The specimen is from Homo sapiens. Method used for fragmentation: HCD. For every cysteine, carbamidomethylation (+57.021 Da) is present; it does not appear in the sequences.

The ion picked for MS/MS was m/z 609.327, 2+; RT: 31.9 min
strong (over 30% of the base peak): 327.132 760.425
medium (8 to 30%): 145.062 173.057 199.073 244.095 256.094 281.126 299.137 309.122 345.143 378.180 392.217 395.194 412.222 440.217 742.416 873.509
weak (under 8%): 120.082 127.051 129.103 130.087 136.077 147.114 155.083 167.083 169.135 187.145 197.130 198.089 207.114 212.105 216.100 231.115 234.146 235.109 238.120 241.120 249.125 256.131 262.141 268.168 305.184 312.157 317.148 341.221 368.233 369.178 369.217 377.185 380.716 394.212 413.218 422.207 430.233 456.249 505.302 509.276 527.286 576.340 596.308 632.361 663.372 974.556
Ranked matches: {"N(deam)GATLPSALSASK": "99%"}
Modified residues: deamidation on N1; Chemical formula: C51H88N14O20; Calculated mass: 1216.6299 Da; Bonds covered: 11 of 12; Measured neutral mass: 1216.639 Da
Peak assignments: 760.43: y_8+, 327.13: b_4-H2O+, 440.22: b_5-H2O+, 173.06: b_2+, 392.22: y_4+, 345.14: b_4+, 244.10: b_3+, 145.06: a_2+, 873.51: y_9+, 742.42: y_8-H2O+, 380.72: y_8++, 238.12: PSA-H2O internal, 256.13: PSA internal, 663.37: y_7+, 974.56: y_10+, 576.34: y_6+, 505.30: y_5+, 234.15: y_2+, 129.10: y_1-H2O+, 147.11: y_1+, 369.22: LPSA internal, 216.10: a_3+, 527.29: PSALSA internal, 305.18: y_3+, 456.25: PSALS internal, 317.15: a_4+, 130.09: y_1-NH3+